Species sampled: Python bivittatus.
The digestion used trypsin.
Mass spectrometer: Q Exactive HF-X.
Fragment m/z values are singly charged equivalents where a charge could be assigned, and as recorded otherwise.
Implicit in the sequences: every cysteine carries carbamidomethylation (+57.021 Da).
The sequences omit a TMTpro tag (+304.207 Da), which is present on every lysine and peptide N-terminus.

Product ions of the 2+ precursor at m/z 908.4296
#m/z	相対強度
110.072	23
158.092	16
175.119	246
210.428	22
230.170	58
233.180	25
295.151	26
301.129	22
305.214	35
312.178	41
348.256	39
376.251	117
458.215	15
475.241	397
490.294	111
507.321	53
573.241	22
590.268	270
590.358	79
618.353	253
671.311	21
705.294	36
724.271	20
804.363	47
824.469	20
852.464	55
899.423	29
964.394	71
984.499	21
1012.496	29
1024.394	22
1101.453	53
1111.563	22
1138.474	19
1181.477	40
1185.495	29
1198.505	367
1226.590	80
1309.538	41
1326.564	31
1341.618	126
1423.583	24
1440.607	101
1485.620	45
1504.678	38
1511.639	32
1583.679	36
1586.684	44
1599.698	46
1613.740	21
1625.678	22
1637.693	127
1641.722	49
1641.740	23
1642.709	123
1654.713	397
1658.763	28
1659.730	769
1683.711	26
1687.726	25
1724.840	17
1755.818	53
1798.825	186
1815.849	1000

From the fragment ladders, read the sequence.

From precursor m/z 908.4296 and charge 2+, the neutral mass comes to 1814.845 Da.

Stepping through the y ions from the C-terminus, beginning from water plus a proton (19.018):
y1 175.119: +156.101 = R
y2 312.178: +137.059 = H
y3 475.241: +163.063 = Y
y4 590.268: +115.027 = D
y5 705.294: +115.026 = D
y6 804.363: +99.069 = V
y7 964.394: +160.031 = C(+57.02)
y8 1101.453: +137.059 = H
y9 1198.505: +97.052 = P
y10 1326.564: +128.059 = Q
y11 1440.607: +114.043 = N
Beyond the last y ion, up to the whole peptide (MH+): 375.24 = A with the terminal +304.21

b series from the N-terminal end, starting value H+ (1.007):
b1 376.251: +375.244 = A with the terminal +304.21
b2 490.294: +114.043 = N
b3 618.353: +128.059 = Q
b5 852.464: +234.111 = tentatively A + Y, or F + S, or H + P, order unknown
b6 1012.496: +160.032 = C(+57.02)
b7 1111.563: +99.067 = V
b8 1226.590: +115.027 = D
b9 1341.618: +115.028 = D
b10 1504.678: +163.060 = Y
b11 1641.740: +137.062 = H
Step from the final b ion to the whole peptide (MH+ - H2O): 156.10 = R

Result: ANQPHCVDDYHR, 1814.844 Da (calculated).

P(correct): 99%
Assigned peaks: 110.072 -> Imm-H, 158.092 -> y1-NH3, 175.119 -> y1, 295.151 -> y2-NH3, 301.129 -> int YH, 305.214 -> intact tag, 312.178 -> y2, 348.256 -> a1, 376.251 -> b1, 458.215 -> y3-NH3, 475.241 -> y3, 490.294 -> b2, 573.241 -> y4-NH3, 590.268 -> y4, 590.358 -> a3, 618.353 -> b3, 671.311 -> b9 2+, 705.294 -> y5, 724.271 -> int PHCVDD, 804.363 -> y6, 824.469 -> a5, 852.464 -> b5, 899.423 -> prec-H2O 2+, 964.394 -> y7, 984.499 -> a6, 1012.496 -> b6, 1101.453 -> y8, 1111.563 -> b7, 1181.477 -> y9-NH3, 1198.505 -> y9, 1226.590 -> b8, 1309.538 -> y10-NH3, 1326.564 -> y10, 1341.618 -> b9, 1423.583 -> y11-NH3, 1440.607 -> y11, 1504.678 -> b10, 1613.740 -> a11, 1641.740 -> b11, 1815.849 -> prec